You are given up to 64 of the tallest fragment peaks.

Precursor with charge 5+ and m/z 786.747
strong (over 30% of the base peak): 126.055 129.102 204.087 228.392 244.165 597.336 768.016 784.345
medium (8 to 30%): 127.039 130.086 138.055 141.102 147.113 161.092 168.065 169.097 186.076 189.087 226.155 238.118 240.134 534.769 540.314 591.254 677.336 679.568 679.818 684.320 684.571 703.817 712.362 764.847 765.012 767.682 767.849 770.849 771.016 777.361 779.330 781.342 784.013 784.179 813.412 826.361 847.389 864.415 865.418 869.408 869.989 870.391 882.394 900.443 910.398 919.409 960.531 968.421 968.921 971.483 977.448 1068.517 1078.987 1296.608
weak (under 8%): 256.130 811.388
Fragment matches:
  147.113 y1
  244.165 y2
  540.314 y5
  597.336 y6
  712.362 y7
  813.412 y8
  900.443 y9
  971.483 y10
  534.769 y11²⁺
  189.087 b2
  779.330 b7
  129.102 y1-H2O
  130.086 y1-NH3
  226.155 y2-H2O
  161.092 a2
  238.118 internal PAS-H2O
  256.130 internal PAS
  591.254 internal PS[+79.9663]TPK
Sequence: TSPS[+79.9663]TPKPPEKPSS[+79.9663]S[+79.9663]PSTPQKSDTATPASTDGPAQPK (confidence 15%); alternatively TSPS[+79.9663]TPKPPEKPS[+79.9663]SS[+79.9663]PSTPQKSDTATPASTDGPAQPK (confidence 10%); alternatively TSPSTPKPPEKPS[+79.9663]S[+79.9663]S[+79.9663]PSTPQKSDTATPASTDGPAQPK (confidence 5%); alternatively TSPS[+79.9663]TPKPPEKPSS[+79.9663]SPST[+79.9663]PQKSDTATPASTDGPAQPK (confidence 5%)
Precursor neutral mass: 3928.699 Da

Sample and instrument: Species listed for the study: Spodoptera frugiperda and Trichoplusia ni. Sf9 cells grown 4 days in plain IPL-41 medium, lysed in urea, reduced, alkylated and trypsin-digested; C18-SPE cleanup, then IP-HILIC (TSK-Amide 80) glycopeptide fractionation; data-dependent nanoLC-ESI-MS/MS on an Orbitrap Exploris 480. Sample conditions: strain: Sf9; material: whole cell lysate; medium: IPL-41 medium without additives; time: 4 days; extract: tryptic glycopeptides, IP-HILIC enriched; fraction: IP-HILIC fraction 37. The protease here was trypsin. The instrument used was Orbitrap Exploris 480.